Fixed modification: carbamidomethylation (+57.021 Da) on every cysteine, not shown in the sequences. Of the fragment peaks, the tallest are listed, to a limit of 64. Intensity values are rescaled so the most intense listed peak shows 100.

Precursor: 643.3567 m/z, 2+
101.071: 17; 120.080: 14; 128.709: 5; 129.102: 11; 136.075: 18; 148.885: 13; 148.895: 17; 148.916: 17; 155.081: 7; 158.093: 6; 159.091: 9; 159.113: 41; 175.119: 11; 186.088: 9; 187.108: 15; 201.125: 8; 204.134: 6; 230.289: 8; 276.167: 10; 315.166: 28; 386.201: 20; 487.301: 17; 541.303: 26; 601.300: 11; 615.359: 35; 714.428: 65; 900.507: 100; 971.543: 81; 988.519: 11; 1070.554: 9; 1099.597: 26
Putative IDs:
1. SVQAWVQAQLR - 0.99
Molecular formula: C57H92N18O16 | Calculated monoisotopic mass: 1284.6939 Da | Cleavages seen: 7 of 10 | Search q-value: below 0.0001 | Protein match: RNA recognition motif-containing protein (TGME49_215400, S8EZB3) | Measured neutral mass: 1284.699 Da | Order not fixed by the main ion series: S1-V2, A8-L10
Explained peaks:
101.071: 17 "imm. Q"; 120.080: 14 "unknown"; 128.709: 5 "unknown"; 129.102: 11 "unknown"; 136.075: 18 "unknown"; 148.885: 13 "unknown"; 148.895: 17 "unknown"; 148.916: 17 "unknown"; 155.081: 7 "unknown"; 158.093: 6 "y1-NH3"; 159.091: 9 "imm. W"; 159.113: 41 "a2"; 175.119: 11 "y1"; 186.088: 9 "unknown"; 187.108: 15 "b2"; 201.125: 8 "unknown"; 204.134: 6 "unknown"; 230.289: 8 "unknown"; 276.167: 10 "unknown"; 315.166: 28 "b3"; 386.201: 20 "b4"; 487.301: 17 "y4"; 541.303: 26 "unknown"; 601.300: 11 "unknown"; 615.359: 35 "y5"; 714.428: 65 "y6"; 900.507: 100 "y7"; 971.543: 81 "y8"; 988.519: 11 "unknown"; 1070.554: 9 "unknown"; 1099.597: 26 "y9"

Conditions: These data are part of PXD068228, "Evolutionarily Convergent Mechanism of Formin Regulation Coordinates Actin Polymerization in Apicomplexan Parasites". This sample is of Toxoplasma gondii ME49 origin. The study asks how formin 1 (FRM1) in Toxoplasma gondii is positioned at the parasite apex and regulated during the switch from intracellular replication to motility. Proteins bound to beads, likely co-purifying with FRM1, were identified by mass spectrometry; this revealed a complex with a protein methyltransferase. Conditions of this sample: strain: ME49; extract: in-gel tryptic digest. Enzyme: trypsin. MS/MS acquired on Orbitrap Eclipse.